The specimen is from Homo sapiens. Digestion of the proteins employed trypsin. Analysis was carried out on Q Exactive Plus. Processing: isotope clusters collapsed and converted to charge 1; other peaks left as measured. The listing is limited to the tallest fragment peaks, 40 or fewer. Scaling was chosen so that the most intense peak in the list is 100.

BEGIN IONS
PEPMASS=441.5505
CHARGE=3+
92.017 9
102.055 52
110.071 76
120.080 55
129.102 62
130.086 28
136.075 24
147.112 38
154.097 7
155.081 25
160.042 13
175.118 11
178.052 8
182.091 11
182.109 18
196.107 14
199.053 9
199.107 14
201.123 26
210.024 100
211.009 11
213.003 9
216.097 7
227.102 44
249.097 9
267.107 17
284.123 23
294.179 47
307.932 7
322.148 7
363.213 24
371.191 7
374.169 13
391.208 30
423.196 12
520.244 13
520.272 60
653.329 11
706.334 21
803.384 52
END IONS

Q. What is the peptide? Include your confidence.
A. PGVHEPGEPEFK [almost certain, 99%]

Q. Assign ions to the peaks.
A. 102.055 (E immonium), 110.071 (H immonium), 120.080 (F immonium), 129.102 (y1-H2O), 130.086 (y1-NH3), 147.112 (y1), 155.081 (b2), 196.107 (b4++), 199.107 (EP-CO internal), 227.102 (EP internal), 249.097 (HE-H2O internal), 267.107 (HE internal), 284.123 (EPG internal), 294.179 (y2), 363.213 (a4), 374.169 (PEF internal), 391.208 (b4), 423.196 (GVHE internal), 520.244 (b5), 520.272 (y4), 706.334 (y6)

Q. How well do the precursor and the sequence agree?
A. Error in ppm: -0.4 (calculated m/z 441.5507).